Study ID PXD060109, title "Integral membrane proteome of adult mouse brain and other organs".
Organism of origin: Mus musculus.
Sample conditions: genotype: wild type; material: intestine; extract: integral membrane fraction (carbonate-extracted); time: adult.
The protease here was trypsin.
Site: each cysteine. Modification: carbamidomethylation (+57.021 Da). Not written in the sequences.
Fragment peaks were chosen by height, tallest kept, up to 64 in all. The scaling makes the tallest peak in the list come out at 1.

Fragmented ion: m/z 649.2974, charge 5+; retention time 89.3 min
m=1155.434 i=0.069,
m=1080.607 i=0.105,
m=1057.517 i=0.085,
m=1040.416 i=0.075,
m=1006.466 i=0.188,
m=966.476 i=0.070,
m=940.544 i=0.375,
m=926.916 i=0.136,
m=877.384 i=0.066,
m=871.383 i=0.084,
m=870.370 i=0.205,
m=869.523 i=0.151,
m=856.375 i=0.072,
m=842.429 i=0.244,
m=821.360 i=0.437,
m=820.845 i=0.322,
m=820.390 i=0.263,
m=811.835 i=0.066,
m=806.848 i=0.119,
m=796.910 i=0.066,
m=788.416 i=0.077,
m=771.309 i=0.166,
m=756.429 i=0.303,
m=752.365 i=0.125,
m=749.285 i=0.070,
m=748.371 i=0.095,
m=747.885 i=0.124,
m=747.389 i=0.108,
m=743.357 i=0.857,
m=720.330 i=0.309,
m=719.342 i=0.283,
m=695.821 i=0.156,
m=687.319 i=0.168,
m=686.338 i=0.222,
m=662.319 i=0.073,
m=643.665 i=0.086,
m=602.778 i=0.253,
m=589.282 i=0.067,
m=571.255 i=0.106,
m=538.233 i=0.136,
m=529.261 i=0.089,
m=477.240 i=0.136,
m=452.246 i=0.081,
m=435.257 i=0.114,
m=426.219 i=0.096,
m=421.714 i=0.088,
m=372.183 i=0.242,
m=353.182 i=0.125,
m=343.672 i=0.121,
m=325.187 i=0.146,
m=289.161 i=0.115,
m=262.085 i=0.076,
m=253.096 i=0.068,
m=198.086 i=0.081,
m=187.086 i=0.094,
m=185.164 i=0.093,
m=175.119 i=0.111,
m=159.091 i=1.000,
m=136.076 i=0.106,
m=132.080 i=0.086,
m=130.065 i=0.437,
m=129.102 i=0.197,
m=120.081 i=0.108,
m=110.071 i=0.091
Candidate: DEHEHTYQDKEEVVLWM(ox)NTVGPYHNR - 95%
Monoisotopic mass: 3241.4523 Da; Precursor error: -0.5 ppm; Share of listed intensity explained: 49%; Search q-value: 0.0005; Source protein: Transmembrane 9 superfamily member 3 (Tm9sf3, Q9ET30); Protein's organism: Mus musculus; Order not shown by the fragments: D1-T6, Y7-Q8, K10-E12, N18-T19
Identified fragments: 175.119 [y(1)] | 289.161 [y(2)] | 426.219 [y(3)] | 589.282 [y(4)] | 686.338 [y(5)] | 343.672 [y(5) 2+] | 743.357 [y(6)] | 372.183 [y(6) 2+] | 842.429 [y(7)] | 421.714 [y(7) 2+] | 1057.517 [y(9)] | 529.261 [y(9) 2+] | 353.182 [y(9) 3+] | 602.778 [y(10) 2+] | 695.821 [y(11) 2+] | 752.365 [y(12) 2+] | 749.285 [b(6)] | 1040.416 [b(8)] | 1155.434 [b(9)] | 771.309 [b(12) 2+] | 820.845 [b(13) 2+] | 870.370 [b(14) 2+] | 926.916 [b(15) 2+] | 811.835 [b(13)-H2O 2+] | 262.085 [int M(ox)N] | 110.071 [imm H] | 136.076 [imm Y] | 159.091 [imm W]